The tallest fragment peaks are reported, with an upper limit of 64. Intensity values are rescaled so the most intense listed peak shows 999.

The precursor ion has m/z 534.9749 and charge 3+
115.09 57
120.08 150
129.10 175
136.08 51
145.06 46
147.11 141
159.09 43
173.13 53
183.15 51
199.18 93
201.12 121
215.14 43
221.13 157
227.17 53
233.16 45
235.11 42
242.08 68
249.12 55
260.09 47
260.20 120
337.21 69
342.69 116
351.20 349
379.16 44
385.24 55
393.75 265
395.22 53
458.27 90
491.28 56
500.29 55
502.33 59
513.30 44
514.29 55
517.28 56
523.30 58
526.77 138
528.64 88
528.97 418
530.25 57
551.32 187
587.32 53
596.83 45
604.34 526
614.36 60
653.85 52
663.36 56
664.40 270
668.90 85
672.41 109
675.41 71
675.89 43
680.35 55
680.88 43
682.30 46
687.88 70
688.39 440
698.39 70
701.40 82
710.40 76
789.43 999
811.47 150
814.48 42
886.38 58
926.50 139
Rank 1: TFKINPLTGEIELK
Assignment confidence: 0.99
Other candidates: none
Elemental formula: C74H123N17O22; Theoretical neutral mass: 1601.9029 Da; Bonds covered: 8 of 13; Neutral mass: 1601.903 Da; Order taken from the database: T1-F2, K3-N5, G9-E10, I11-E12
Peaks accounted for: 147.11 -> y(1) | 260.20 -> y(2) | 502.33 -> y(4) | 688.39 -> y(6) | 789.43 -> y(7) | 395.22 -> y(7)++ | 500.29 -> y(9)++ | 249.12 -> b(2) | 604.34 -> b(5) | 701.40 -> b(6) | 351.20 -> b(6)++ | 814.48 -> b(7) | 458.27 -> b(8)++ | 129.10 -> y(1)-H2O | 491.28 -> y(9)-H2O++ | 668.90 -> y(12)-H2O++ | 587.32 -> b(5)-NH3 | 342.69 -> b(6)-NH3++ | 663.36 -> b(12)-H2O++ | 221.13 -> a(2) | 528.97 -> precursor-H2O+++ | 215.14 -> internal LT | 120.08 -> F immonium

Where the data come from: Experimental condition: run type: standard. The peptide ions were fragmented by HCD. The peptides are synthetic standards.